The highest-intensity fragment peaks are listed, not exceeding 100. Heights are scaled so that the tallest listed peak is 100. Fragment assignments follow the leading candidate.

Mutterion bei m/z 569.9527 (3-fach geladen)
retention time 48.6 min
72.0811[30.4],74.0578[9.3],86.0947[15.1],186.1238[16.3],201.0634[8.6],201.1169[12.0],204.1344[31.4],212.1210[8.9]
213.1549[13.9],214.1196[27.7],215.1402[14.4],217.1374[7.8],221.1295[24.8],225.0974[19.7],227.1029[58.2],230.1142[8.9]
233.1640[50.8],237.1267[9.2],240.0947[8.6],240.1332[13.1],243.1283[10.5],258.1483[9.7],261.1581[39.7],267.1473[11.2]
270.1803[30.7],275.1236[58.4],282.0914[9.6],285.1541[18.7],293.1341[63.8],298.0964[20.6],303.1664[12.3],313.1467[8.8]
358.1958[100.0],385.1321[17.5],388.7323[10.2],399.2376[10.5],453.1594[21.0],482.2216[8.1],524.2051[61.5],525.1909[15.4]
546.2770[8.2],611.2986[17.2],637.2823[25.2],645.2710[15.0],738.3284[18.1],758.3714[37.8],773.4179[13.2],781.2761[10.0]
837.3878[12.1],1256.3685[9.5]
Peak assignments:
y2 +HH	293.13
y3 +C[Carbamidomethyl]	453.16
y4 +A	524.21
y5 +L	637.28
y6 +T	738.33
y7 +V	837.39
b2 +FL	261.16
b4^2 +SH	243.13
b5 +C[Carbamidomethyl]	645.27
b6 +L	758.37
y2-H2O	275.12
a2	233.16
imm. V	72.08
imm. L/I	86.09
Peptide: FLSHC[Carbamidomethyl]LLVTLAC[Carbamidomethyl]HH
How sure: secure
Also possible: none found
PTMs: carbamidomethylation on C5 and carbamidomethylation on C12 | Molecular formula: C76H118N22O19S2 | Calculated monoisotopic mass: 1706.8385 Da | Mass error: -1.3 ppm

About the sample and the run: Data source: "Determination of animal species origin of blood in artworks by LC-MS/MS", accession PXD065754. Digestion enzyme: trypsin. Instrument for these spectra: timsTOF HT.